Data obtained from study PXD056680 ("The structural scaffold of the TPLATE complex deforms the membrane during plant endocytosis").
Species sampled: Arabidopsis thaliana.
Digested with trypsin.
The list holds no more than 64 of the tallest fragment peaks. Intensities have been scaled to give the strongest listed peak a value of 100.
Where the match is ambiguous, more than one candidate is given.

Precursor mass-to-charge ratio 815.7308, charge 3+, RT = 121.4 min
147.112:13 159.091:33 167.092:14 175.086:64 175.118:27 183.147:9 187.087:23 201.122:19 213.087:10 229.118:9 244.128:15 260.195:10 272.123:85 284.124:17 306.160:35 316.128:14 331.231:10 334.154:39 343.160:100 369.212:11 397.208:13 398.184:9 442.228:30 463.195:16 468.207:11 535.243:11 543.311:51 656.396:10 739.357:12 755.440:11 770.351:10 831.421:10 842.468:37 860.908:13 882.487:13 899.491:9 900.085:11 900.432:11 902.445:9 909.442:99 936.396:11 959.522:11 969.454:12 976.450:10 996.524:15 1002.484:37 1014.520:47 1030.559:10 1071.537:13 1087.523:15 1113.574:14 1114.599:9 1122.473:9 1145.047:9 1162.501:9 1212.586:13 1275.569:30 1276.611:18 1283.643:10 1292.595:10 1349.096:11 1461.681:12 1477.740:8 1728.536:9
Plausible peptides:
- [Carbamidomethyl]-VDAVWPGWGHASENPELPDALK: probable
Elemental formula: C111H161N29O34
Precursor error: -2.2 ppm
Cleavages seen: 15 of 21
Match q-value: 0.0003
Neutral mass: 2444.171 Da
Fragment ions:
m/z 343.16: b3
m/z 909.44: y17^2
m/z 272.12: b2
m/z 543.31: y5
m/z 1002.48: y18^2
m/z 159.09: Imm-W
m/z 442.23: b4
m/z 284.12: PDA internal
m/z 1087.52: y20^2
m/z 996.52: y9
m/z 244.13: a2
m/z 147.11: y1
m/z 882.49: y8
m/z 860.91: y16^2
m/z 397.21: LPDA internal
m/z 739.36: y14^2
m/z 900.43: y17-H2O^2
m/z 260.20: y2
m/z 331.23: y3
m/z 1283.64: y12
m/z 213.09: PD internal
m/z 656.40: y6
m/z 1145.05: y21^2
m/z 398.18: PGWG internal
m/z 1477.74: y14